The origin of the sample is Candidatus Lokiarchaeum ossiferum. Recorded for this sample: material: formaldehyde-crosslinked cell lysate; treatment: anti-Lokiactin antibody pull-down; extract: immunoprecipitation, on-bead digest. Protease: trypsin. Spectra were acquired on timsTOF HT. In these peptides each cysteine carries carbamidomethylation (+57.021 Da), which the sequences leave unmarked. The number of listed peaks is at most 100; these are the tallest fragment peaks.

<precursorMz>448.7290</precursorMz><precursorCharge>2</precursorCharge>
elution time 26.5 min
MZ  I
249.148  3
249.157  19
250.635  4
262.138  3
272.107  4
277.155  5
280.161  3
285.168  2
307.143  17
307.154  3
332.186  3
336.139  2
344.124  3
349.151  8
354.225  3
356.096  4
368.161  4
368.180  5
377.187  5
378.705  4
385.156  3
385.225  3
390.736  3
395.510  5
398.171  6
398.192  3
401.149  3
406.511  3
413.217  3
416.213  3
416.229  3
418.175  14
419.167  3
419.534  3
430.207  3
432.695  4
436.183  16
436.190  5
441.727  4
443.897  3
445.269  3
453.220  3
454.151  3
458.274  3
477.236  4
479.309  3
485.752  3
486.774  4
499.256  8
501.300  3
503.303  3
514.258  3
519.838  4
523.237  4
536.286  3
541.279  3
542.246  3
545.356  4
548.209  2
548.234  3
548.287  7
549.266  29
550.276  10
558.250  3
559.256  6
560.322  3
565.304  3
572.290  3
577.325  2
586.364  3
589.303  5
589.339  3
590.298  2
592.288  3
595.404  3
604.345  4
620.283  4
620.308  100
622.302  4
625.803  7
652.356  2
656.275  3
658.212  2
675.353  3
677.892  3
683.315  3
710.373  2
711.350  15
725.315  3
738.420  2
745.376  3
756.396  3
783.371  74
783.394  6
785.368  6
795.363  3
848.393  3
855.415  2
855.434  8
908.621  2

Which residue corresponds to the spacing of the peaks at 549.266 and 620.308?
Peak-to-peak difference 71.042; matches alanine (A), residue mass 71.037.

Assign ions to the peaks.
* 307.143 = y2 +CK
* 436.183 = y3 +E
* 549.266 = y4 +I
* 620.308 = y5 +A
* 783.371 = y6 +Y
* 277.155 = b2 +IY
* 418.175 = y3-H2O
* 419.167 = y3-NH3
* 249.157 = a2
* 477.236 = int. YAIE

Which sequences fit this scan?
{"IYAIECK": 0.98}

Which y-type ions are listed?
y2, y3, y4, y5 and y6.